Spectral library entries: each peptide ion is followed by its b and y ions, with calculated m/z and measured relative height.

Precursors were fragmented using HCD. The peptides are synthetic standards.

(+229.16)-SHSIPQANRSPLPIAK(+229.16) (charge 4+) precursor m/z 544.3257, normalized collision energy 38
227.6342, 0.230 "b2^2+"
271.1502, 0.410 "b3^2+"
317.2022, 0.110 "b1"
329.2285, 0.270 "y4^2+"
376.2757, 0.410 "y1"
436.5721, 0.040 "b10^3+"
440.2479, 0.010 "b6^2+"
447.3128, 1.000 "y2"
454.2611, 0.290 "b2"
506.6177, 0.010 "b12^3+"
507.6418, 0.020 "y12^3+"
538.9686, 0.010 "b13^3+"
541.2932, 0.670 "b3"
560.3969, 0.250 "y3"
610.8385, 0.040 "b9^2+"
612.8849, 0.040 "y9^2+"
648.4035, 0.180 "y10^2+"
654.3773, 0.320 "b4"
657.4497, 0.410 "y4"
702.8809, 0.030 "b11^2+"
712.4328, 0.140 "y11^2+"
759.4229, 0.220 "b12^2+"
760.9592, 0.580 "y12^2+"
770.5338, 0.010 "y5"
864.4913, 0.120 "b14^2+"
867.5865, 0.020 "y6"
954.6185, 0.020 "y7"

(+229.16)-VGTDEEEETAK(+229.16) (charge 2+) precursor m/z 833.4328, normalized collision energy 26
329.2386, 0.410 "b1"
376.2757, 0.390 "y1"
386.2601, 0.120 "b2"
447.3128, 0.250 "y2"
487.3078, 0.140 "b3"
548.3605, 0.390 "y3"
602.3347, 1.000 "b4"
677.4031, 0.270 "y4"
731.3773, 0.240 "b5"
806.4457, 0.190 "y5"
860.4199, 0.200 "b6"
935.4883, 0.160 "y6"
989.4625, 0.170 "b7"
1064.5309, 0.550 "y7"
1118.5051, 0.130 "b8"
1337.6270, 0.120 "y10"

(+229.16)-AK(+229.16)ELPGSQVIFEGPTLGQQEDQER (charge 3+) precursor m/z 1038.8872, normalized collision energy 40
175.1190, 0.380 "y1"
301.2073, 0.080 "b1"
304.1616, 0.070 "y2"
329.7362, 0.030 "b2^2+"
394.2575, 0.550 "b3^2+"
432.2201, 0.680 "y3"
450.7996, 0.530 "b4^2+"
499.3260, 0.080 "b5^2+"
527.8367, 0.210 "b6^2+"
547.2471, 0.160 "y4"
571.3527, 0.450 "b7^2+"
635.3820, 1.000 "b8^2+"
658.4652, 0.170 "b2"
676.2897, 0.070 "y5"
684.9162, 0.330 "b9^2+"
741.4583, 0.060 "b10^2+"
787.5078, 0.570 "b3"
804.3483, 0.080 "y6"
900.5919, 0.440 "b4"
932.4068, 0.040 "y7"
989.4283, 0.310 "y8"
997.6447, 0.020 "b5"
1054.6661, 0.060 "b6"
1102.5123, 0.110 "y9"
1141.6981, 0.150 "b7"
1203.5601, 0.050 "y10"
1269.7567, 0.160 "b8"
1300.6128, 0.120 "y11"
1357.6343, 0.230 "y12"
1368.8251, 0.060 "b9"
1481.9092, 0.020 "b10"
1486.6769, 0.080 "y13"
1633.7452, 0.080 "y14"
1746.8293, 0.020 "y15"

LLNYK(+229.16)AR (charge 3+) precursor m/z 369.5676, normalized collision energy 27
175.1190, 0.030 "y1"
227.1754, 0.030 "b2"
302.2106, 0.020 "y3^2+"
383.7423, 0.090 "y4^2+"
440.7637, 1.000 "y5^2+"
497.3058, 0.530 "y6^2+"

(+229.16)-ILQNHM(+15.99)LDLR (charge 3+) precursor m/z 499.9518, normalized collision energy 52
175.1190, 0.480 "y1"
288.2030, 1.000 "y2"
343.2543, 0.620 "b1"
403.2299, 0.040 "y3"
418.2530, 0.010 "b5^2+"
456.3383, 0.340 "b2"
516.3140, 0.030 "y4"
584.3969, 0.190 "b3"
698.4398, 0.090 "b4"

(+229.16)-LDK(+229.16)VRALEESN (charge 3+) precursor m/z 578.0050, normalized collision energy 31
133.0608, 0.500 "y1"
756.9611, 1.000 "b9^2+"
800.4772, 0.500 "b10^2+"

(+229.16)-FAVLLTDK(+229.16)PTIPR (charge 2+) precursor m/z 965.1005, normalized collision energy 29
272.1717, 0.170 "y2"
377.2386, 0.090 "b1"
448.2757, 0.160 "b2"
470.8107, 0.240 "y6^2+"
547.3442, 0.230 "b3"
583.3562, 0.160 "y5"
660.4282, 0.140 "b4"
773.5123, 0.150 "b5"
874.5599, 0.050 "b6"
940.6141, 1.000 "y6"
989.5869, 0.850 "b7"
1055.6411, 0.070 "y7"
1156.6887, 0.130 "y8"
1269.7728, 0.140 "y9"
1346.8448, 0.090 "b8"
1382.8568, 0.150 "y10"
1481.9253, 0.080 "y11"
1552.9624, 0.040 "y12"

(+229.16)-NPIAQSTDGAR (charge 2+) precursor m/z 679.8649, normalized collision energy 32
175.1190, 0.230 "y1"
303.1775, 1.000 "y3"
344.2131, 0.850 "b1"
418.2045, 0.040 "y4"
441.2659, 0.060 "b2"
508.2620, 0.040 "y10^2+"
519.2521, 0.010 "y5"
554.3500, 0.180 "b3"
606.2842, 0.060 "y6"
625.3871, 0.150 "b4"
734.3428, 0.050 "y7"
753.4457, 0.120 "b5"
805.3799, 0.150 "y8"
840.4777, 0.050 "b6"
918.4639, 0.040 "y9"
941.5254, 0.030 "b7"
1015.5167, 0.700 "y10"
1056.5522, 0.480 "b8"
1113.5737, 0.040 "b9"
1184.6108, 0.060 "b10"

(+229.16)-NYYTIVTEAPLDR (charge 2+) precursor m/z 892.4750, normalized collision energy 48
175.1190, 0.980 "y1"
290.1459, 0.080 "y2"
344.2131, 1.000 "b1"
401.2087, 0.020 "y7^2+"
500.2827, 0.190 "y4"
507.2765, 0.520 "b2"
571.3198, 0.260 "y5"
670.3398, 0.380 "b3"
700.3624, 0.030 "y6"
771.3875, 0.440 "b4"
884.4716, 0.120 "b5"
900.4785, 0.030 "y8"
983.5400, 0.050 "b6"
1114.6102, 0.020 "y10"

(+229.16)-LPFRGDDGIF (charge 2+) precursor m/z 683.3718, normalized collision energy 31
166.0863, 0.070 "y1"
279.1703, 0.010 "y2"
343.2543, 0.320 "b1"
458.2661, 0.240 "b6^2+"
515.7796, 1.000 "b7^2+"
544.2903, 0.160 "b8^2+"
600.8323, 0.280 "b9^2+"
926.4366, 0.010 "y8"
1023.4894, 0.480 "y9"
1030.5519, 0.010 "b7"
1087.5734, 0.030 "b8"
1200.6575, 0.030 "b9"

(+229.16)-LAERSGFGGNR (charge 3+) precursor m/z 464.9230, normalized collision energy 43
175.1190, 1.000 "y1"
289.1619, 0.040 "y2"
343.2543, 0.510 "b1"
346.1833, 0.130 "y3"
350.2212, 0.150 "b4^2+"
403.2048, 0.840 "y4"
414.2914, 0.630 "b2"
422.2479, 0.110 "b6^2+"
425.7176, 0.250 "y8^2+"
490.2389, 0.040 "y9^2+"
495.7821, 0.080 "b7^2+"
524.2928, 0.260 "b8^2+"
525.7574, 0.200 "y10^2+"
543.3340, 0.430 "b3"
550.2732, 0.210 "y5"
552.8036, 0.180 "b9^2+"
607.2947, 0.400 "y6"
609.8251, 0.300 "b10^2+"
694.3267, 0.490 "y7"

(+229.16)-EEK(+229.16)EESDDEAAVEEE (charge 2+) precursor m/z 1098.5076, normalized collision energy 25
148.0604, 0.050 "y1"
277.1030, 0.060 "y2"
359.2128, 0.050 "b1"
406.1456, 0.080 "y3"
505.2140, 0.040 "y4"
576.2512, 0.020 "y5"
647.2883, 0.030 "y6"
653.3323, 0.140 "b7^2+"
710.8458, 0.300 "b8^2+"
775.3671, 0.130 "b9^2+"
776.3309, 0.080 "y7"
810.8857, 0.330 "b10^2+"
845.5133, 0.030 "b3"
846.4042, 0.660 "b11^2+"
891.3578, 0.030 "y8"
895.9385, 1.000 "b12^2+"
960.4597, 0.680 "b13^2+"
974.5559, 0.050 "b4"
1024.9811, 0.640 "b14^2+"
1103.5985, 0.030 "b5"
1305.6575, 0.040 "b7"
1420.6844, 0.040 "b8"